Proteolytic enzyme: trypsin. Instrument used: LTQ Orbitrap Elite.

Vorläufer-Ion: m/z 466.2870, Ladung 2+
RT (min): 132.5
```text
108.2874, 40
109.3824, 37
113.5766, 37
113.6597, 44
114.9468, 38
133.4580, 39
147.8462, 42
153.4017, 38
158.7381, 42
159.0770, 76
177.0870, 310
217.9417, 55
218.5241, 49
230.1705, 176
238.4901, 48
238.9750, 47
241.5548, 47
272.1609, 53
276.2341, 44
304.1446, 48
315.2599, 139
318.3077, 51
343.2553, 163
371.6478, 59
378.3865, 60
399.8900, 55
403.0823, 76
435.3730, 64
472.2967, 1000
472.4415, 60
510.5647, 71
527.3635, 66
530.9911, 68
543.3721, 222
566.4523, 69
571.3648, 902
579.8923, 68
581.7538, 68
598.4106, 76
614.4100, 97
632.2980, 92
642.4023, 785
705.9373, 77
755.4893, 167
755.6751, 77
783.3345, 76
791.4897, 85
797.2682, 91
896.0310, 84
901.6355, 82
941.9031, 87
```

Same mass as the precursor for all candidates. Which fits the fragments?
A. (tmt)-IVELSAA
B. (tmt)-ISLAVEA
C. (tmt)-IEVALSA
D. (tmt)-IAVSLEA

C, (tmt)-IEVALSA.

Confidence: high
Assigned peaks:
159.08 → y2-18
177.09 → y2
230.17 → whole tag
272.16 → y3-18
315.26 → a1
343.26 → b1
472.30 → b2
543.37 → a3
571.36 → b3
614.41 → a4
642.40 → b4
755.49 → b5